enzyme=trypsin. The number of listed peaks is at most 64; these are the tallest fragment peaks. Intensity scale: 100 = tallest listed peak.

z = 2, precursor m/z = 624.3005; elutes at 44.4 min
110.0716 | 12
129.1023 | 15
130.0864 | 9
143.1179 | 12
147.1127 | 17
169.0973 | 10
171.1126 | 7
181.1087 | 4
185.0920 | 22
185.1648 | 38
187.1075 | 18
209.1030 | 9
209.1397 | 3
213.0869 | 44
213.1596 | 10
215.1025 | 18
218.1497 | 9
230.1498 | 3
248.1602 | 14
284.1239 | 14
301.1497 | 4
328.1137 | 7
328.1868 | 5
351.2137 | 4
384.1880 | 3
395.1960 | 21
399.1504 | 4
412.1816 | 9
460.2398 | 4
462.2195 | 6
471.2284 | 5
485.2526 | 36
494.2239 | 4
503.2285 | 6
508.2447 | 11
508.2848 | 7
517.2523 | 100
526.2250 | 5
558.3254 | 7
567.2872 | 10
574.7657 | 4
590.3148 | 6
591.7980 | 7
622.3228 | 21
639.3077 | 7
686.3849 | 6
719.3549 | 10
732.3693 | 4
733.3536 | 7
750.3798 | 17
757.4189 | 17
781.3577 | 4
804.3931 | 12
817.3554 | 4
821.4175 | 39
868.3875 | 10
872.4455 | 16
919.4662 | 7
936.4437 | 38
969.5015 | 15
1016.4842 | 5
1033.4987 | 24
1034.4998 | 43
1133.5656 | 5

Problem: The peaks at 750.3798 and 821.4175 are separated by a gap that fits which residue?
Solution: The residue mass of alanine (A) is 71.0371, which matches the gap of 71.0377.

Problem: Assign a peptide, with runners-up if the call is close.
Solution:
1) VDPDAQNIM[Oxidation]TK (near certain, 99%)

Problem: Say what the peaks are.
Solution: y1-H2O 129.1023, y1-NH3 130.0864, y1 147.1127, int(DP-CO) 185.0920, a2 187.1075, int(DP) 213.0869, b2 215.1025, y2-H2O 230.1498, y2 248.1602, int(PDA) 284.1239, int(DPD) 328.1137, y3 395.1960, int(DPDA) 399.1504, int(PDAQ) 412.1816, y9-CH4SO++ 485.2526, int(QNIM[Oxidation]) 503.2285, y9-H2O++ 508.2447, y4 508.2848, y9++ 517.2523, int(PDAQN) 526.2250, y5-CH4SO 558.3254, y10++ 574.7657, y5 622.3228, int(PDAQNI) 639.3077, y6-CH4SO 686.3849, y6-H2O 732.3693, y6-NH3 733.3536, y6 750.3798, y7-CH4SO 757.4189, y7-NH3 804.3931, y7 821.4175, y8-CH4SO 872.4455, y8 936.4437, y9-CH4SO 969.5015, y9 1033.4987

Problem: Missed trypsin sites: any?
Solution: Zero missed sites.

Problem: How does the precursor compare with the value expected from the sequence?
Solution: Compared with the calculated m/z (624.3005), the error amounts to +0.1 ppm.

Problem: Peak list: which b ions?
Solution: b2.

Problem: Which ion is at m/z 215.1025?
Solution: The signal at m/z 215.1025 corresponds to b2, namely the first 2 residues (VD), charge 1+.